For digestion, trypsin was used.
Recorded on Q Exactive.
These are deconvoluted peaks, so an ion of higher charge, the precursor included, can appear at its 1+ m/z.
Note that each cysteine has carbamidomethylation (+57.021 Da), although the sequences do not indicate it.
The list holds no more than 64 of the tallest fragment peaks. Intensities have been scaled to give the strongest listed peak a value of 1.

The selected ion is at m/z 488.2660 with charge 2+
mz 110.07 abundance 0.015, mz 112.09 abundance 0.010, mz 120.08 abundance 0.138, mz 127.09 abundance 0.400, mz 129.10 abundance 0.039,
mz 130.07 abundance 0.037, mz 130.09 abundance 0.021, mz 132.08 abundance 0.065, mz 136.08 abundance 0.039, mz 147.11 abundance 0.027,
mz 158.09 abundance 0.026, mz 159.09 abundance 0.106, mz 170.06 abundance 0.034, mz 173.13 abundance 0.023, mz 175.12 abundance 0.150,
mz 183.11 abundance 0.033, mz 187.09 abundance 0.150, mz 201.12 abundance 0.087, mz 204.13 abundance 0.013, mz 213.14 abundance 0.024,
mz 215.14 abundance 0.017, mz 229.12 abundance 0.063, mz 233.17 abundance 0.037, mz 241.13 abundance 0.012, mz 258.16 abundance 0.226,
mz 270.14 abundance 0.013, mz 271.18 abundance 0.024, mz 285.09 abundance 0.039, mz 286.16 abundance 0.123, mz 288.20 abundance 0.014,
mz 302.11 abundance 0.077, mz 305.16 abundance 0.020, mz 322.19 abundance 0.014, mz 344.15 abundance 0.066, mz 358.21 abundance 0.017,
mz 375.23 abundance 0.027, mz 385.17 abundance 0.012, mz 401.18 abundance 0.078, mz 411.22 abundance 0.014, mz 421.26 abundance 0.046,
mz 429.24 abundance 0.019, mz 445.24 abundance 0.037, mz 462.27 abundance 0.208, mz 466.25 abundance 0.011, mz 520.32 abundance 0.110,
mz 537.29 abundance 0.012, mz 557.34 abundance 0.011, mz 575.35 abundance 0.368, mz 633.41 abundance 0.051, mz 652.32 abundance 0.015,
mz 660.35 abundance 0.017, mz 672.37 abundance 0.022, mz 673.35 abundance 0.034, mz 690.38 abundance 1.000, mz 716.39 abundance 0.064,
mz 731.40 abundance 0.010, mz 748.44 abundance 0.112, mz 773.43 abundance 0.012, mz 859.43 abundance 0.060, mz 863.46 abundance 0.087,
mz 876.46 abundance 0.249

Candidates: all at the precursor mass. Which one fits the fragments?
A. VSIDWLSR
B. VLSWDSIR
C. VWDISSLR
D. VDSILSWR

C = VWDISSLR. Tally of matched b and y ions: 3 for A, 4 for B, 9 for C and 2 for D.

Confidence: 0.99
Interpreted peaks:
112.09  imm R-NH3
158.09  y(1)-NH3
159.09  imm W
173.13  internal IS-CO
175.12  y(1)
183.11  internal IS-H2O
201.12  internal IS
229.12  internal DI
258.16  a(2)
271.18  y(2)-NH3
286.16  b(2)
288.20  y(2)
302.11  internal WD
358.21  y(3)-NH3
375.23  y(3)
401.18  b(3)
445.24  y(4)-NH3
462.27  y(4)
557.34  y(5)-H2O
575.35  y(5)
672.37  y(6)-H2O
673.35  y(6)-NH3
690.38  y(6)
859.43  y(7)-NH3
876.46  y(7)